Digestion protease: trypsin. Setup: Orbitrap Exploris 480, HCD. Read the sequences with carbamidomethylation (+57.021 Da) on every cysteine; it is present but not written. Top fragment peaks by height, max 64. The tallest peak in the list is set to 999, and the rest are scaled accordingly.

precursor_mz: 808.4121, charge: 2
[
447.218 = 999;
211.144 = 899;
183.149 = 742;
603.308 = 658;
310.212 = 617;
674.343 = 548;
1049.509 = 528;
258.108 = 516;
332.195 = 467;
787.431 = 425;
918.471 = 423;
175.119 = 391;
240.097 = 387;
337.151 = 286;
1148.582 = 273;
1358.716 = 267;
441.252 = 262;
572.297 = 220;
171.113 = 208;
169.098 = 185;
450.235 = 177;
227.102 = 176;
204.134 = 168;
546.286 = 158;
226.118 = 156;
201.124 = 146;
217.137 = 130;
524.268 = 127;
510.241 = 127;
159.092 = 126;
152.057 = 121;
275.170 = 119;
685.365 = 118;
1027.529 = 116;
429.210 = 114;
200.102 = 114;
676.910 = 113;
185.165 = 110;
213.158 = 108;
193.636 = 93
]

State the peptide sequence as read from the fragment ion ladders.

A precursor at m/z 808.4121 with charge 2+ means a neutral mass of 1614.810 Da.

Reading the y ions from the C-terminus, with water plus a proton (19.018) as the start:
y2 204.134: +185.116 = a gap that fits G + K (order open)
y3 275.170: +71.036 = A
y4 332.195: +57.025 = G
y5 447.218: +115.023 = a mass that would fit D
y6 546.286: +99.068 = V
y7 603.308: +57.022 = G
y8 674.343: +71.035 = A
y9 787.431: +113.088 = L/I
y10 918.471: +131.040 = M
y11 1049.509: +131.038 = M
y12 1148.582: +99.073 = V
y14 1358.716: +210.134 = a gap that fits L/I + P (order open)
Step from the last y ion to MH+: 257.10 = a gap that fits A + W, or C(+57.02) + P, or E + Q (order open)

Partial sequence: (257.10 Da)(210.134 Da)VMMLAGV(115.023 Da)GA(185.116 Da). Mass does not tell L from I, so L stands for either.

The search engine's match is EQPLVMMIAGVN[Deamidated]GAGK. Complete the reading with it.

EQ accounts for the 257.10 gap (calc. 257.101).
PL accounts for the 210.134 gap (calc. 210.137).
N[Deamidated] accounts for the 115.023 gap (calc. 115.027).
GK accounts for the 185.116 gap (calc. 185.116).
Its calculated mass is 1614.811 Da, and the precursor gives 1614.810.

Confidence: 99%
Fragment assignments: 183.15 (int PL-CO) | 185.17 (int LV-CO) | 204.13 (y2) | 211.14 (int PL) | 213.16 (int LV) | 226.12 (int QP) | 240.10 (b2-H2O) | 258.11 (b2) | 275.17 (y3) | 310.21 (int PLV) | 332.20 (y4) | 337.15 (b3-H2O) | 441.25 (int PLVM) | 447.22 (y5) | 450.24 (b4-H2O) | 546.29 (y6) | 603.31 (y7) | 674.34 (y8) | 787.43 (y9) | 918.47 (y10) | 1049.51 (y11) | 1148.58 (y12) | 1358.72 (y14)